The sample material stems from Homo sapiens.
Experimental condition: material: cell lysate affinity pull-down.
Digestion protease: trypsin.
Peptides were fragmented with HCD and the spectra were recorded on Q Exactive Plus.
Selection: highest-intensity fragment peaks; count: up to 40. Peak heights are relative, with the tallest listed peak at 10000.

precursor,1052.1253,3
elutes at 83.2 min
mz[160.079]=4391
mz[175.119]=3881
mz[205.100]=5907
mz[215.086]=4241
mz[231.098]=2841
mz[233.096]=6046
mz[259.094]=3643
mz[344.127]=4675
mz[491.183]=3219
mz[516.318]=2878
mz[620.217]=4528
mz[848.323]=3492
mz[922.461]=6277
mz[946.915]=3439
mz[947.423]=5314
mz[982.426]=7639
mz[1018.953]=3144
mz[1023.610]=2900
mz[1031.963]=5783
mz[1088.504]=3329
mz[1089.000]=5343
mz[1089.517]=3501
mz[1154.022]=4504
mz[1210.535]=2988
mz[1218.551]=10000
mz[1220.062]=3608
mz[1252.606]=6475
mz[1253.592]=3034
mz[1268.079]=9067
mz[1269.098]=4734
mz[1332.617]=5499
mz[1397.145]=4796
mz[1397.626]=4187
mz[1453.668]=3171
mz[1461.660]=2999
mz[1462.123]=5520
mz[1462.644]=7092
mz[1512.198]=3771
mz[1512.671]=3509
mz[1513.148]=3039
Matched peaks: 175.119 -> y1 +R; 516.318 -> y4 +ELV; 922.461 -> y7 +NYE; 1252.606 -> y10 +GC(+57.02)I; 946.915 -> y16++; 982.426 -> y17++ +A; 1031.963 -> y18++ +V; 1088.504 -> y19++ +L; 1154.022 -> y20++ +M; 1218.551 -> y21++ +E; 1268.079 -> y22++ +V; 1332.617 -> y23++ +E; 1397.145 -> y24++ +E; 1461.660 -> y25++ +E; 233.096 -> b2 +MT; 491.183 -> b4 +EE; 620.217 -> b5 +E; 848.323 -> b7 +VE; 215.086 -> b2-H2O; 344.127 -> b3-H2O; 205.100 -> a2; 231.098 -> internal TE; 259.094 -> internal EE; 947.423 -> y16++ iso1; 1089.000 -> y19++ iso1
Candidate: MTEEEVEMLVAGHEDSN(+0.98)GC(+57.02)INYEELVR
Probability: 0.55